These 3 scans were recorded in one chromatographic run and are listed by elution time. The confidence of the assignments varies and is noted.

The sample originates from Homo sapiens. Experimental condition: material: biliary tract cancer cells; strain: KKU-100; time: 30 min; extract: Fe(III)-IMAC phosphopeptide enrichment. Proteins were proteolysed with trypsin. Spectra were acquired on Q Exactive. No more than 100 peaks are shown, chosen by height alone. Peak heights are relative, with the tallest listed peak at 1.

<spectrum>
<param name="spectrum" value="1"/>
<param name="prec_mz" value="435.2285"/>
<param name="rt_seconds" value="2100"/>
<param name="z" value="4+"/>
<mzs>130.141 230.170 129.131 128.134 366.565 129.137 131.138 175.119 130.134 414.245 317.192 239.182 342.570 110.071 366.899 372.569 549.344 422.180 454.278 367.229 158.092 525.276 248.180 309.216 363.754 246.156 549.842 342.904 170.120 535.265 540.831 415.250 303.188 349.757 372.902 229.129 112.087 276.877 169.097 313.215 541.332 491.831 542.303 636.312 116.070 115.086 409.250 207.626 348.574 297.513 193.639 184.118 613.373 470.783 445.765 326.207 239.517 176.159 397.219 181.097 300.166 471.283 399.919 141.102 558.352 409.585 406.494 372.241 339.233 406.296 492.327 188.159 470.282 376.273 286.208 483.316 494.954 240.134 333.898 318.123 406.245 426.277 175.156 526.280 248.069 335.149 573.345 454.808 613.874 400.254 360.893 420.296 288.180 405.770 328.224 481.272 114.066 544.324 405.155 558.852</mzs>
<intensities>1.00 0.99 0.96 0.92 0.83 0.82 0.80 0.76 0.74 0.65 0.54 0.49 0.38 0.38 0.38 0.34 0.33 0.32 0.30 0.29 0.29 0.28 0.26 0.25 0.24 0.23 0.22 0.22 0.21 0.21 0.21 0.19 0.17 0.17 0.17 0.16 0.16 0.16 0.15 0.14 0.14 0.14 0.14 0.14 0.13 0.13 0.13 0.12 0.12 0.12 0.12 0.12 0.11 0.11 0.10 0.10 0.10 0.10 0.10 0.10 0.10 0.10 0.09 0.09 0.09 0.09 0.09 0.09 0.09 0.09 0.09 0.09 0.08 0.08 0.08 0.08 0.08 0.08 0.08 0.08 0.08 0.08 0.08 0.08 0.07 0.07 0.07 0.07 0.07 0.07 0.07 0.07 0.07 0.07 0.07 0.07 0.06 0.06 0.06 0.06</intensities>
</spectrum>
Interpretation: (tmt)-HNK(tmt)S(ph)PTLSC(cam)R [99%]
PTMs: a TMT 6/10/11-plex tag on the N-terminus, a TMT 6/10/11-plex tag on K3, phosphorylation on S4 and carbamidomethylation on C9; Monoisotopic mass: 1736.8799 Da; Precursor error: +2.9 ppm; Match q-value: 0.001; Protein match: Rho GTPase-activating protein 21 (ARHGAP21, Q5T5U3); Species: Homo sapiens; Order not fixed by the main ion series: K3-P5
Interpreted peaks: reporter = 130.141, cleaved tag = 230.170, reporter = 129.131, reporter = 128.134, reporter = 129.137, reporter = 131.138, y1+ = 175.119, reporter = 130.134, imm H = 110.071, y3+ = 422.180, b4-H3PO4++ = 454.278, b1+ = 367.229, y1-NH3+ = 158.092, y4+ = 535.265, imm R-NH3 = 112.087, y5+ = 636.312, b1++ = 184.118, a1+ = 339.233, y2-NH3+ = 318.123, y2+ = 335.149, b2+ = 481.272, y3-NH3+ = 405.155

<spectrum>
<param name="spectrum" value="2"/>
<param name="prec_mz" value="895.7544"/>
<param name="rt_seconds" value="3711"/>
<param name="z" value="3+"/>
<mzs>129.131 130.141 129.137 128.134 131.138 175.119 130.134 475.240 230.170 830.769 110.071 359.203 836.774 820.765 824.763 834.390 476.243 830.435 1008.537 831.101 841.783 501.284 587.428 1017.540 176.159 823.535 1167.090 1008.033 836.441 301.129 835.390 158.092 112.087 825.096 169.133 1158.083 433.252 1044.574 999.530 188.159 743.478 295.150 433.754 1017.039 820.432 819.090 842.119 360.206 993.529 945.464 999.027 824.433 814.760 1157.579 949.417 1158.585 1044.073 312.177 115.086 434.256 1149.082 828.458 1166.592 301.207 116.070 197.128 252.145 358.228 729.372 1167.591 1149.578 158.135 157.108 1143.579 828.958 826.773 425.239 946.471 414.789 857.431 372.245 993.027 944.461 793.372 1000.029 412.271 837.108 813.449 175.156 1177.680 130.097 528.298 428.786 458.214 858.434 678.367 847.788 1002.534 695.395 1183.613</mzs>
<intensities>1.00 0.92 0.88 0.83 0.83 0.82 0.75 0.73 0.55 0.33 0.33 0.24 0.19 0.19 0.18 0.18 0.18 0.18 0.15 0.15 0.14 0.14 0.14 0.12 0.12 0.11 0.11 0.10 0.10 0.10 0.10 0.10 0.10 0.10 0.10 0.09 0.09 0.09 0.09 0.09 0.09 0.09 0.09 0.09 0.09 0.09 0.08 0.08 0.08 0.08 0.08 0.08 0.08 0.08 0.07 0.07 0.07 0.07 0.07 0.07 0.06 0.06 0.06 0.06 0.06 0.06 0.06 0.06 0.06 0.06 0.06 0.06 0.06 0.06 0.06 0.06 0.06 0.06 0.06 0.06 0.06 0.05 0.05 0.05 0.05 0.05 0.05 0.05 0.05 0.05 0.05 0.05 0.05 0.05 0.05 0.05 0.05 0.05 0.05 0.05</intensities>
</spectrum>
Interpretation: (tmt)-K(tmt)SS(ph)ISSIS(ph)GRDDLMDYHR [25%]; else (tmt)-K(tmt)S(ph)SISSIS(ph)GRDDLMDYHR [20%]; else (tmt)-K(tmt)SS(ph)ISS(ph)ISGRDDLMDYHR [20%]; else (tmt)-K(tmt)S(ph)SISS(ph)ISGRDDLMDYHR [15%]; else none of these [20%]
Protein match: Pleckstrin homology-like domain family B member 2 (PHLDB2, Q86SQ0); Species: Homo sapiens
Interpreted peaks under the best match: reporter = 129.131, reporter = 130.141, reporter = 129.137, reporter = 128.134, reporter = 131.138, y1+ = 175.119, reporter = 130.134, y3+ = 475.240, cleaved tag = 230.170, imm H = 110.071, y6+ = 834.390, y3+ isotope = 476.243, b1+ = 587.428, y6+ isotope = 835.390, y1-NH3+ = 158.092, imm R-NH3 = 112.087, b3-H3PO4+ = 743.478, y2-NH3+ = 295.150, b3-NH3+ = 824.433, y7+ = 949.417, y2+ = 312.177, y1-H2O+ = 157.108, b3-H3PO4++ = 372.245, b4-H3PO4++ = 428.786, y3-NH3+ = 458.214

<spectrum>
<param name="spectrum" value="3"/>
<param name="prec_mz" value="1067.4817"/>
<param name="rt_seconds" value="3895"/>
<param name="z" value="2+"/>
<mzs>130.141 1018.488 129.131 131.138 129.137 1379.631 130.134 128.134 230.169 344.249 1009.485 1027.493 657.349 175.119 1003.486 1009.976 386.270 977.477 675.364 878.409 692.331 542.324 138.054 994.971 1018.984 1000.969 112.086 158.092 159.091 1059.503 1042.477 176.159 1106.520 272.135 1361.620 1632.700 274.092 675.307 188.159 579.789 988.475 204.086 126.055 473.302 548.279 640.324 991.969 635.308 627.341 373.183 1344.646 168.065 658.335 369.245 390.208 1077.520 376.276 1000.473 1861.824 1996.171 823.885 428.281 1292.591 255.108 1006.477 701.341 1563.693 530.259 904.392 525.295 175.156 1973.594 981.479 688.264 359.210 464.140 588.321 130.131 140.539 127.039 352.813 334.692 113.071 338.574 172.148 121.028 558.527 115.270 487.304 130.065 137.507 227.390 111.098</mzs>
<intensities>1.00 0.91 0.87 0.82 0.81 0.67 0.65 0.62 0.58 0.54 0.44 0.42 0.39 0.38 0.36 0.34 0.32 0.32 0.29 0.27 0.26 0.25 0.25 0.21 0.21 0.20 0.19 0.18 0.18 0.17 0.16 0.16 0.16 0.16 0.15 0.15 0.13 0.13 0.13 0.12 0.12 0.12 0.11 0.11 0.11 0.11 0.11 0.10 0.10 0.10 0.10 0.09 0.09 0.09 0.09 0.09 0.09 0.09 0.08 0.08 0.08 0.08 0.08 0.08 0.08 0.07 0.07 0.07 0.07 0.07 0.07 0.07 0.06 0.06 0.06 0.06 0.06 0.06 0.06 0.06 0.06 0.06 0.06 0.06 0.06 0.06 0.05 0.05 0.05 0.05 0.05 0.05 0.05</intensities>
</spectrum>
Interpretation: (tmt)-RSSDS(ph)WEVWGSASTNR [80%]; else (tmt)-RSS(ph)DSWEVWGSASTNR [15%]
Protein match: ADP-ribosylation factor GTPase-activating protein 1 (ARFGAP1, Q8N6T3); Species: Homo sapiens
Interpreted peaks under the best match: reporter = 130.141, prec-H3PO4++ = 1018.488, reporter = 129.131, reporter = 131.138, reporter = 129.137, reporter = 130.134, reporter = 128.134, cleaved tag = 230.169, b4-H2O+ = 657.349, y1+ = 175.119, b1+ = 386.270, y9+ = 977.477, b4+ = 675.364, y8+ = 878.409, y7+ = 692.331, b3-H2O+ = 542.324, prec-H3PO4++ isotope = 1018.984, imm R-NH3 = 112.086, y1-NH3+ = 158.092, imm W = 159.091, b7-H3PO4+ = 1059.503, y10+ = 1106.520, y2-NH3+ = 272.135, y12-H3PO4+ = 1361.620, y7-NH3+ = 675.307, b8-H3PO4++ = 579.789, b2+ = 473.302, y5+ = 548.279, y6+ = 635.308, y3-NH3+ = 373.183, b9-H3PO4+ = 1344.646, b4-NH3+ = 658.335, y3+ = 390.208, b13-H3PO4++ = 823.885, y11+ = 1292.591, b10-H3PO4++ = 701.341, reporter = 130.131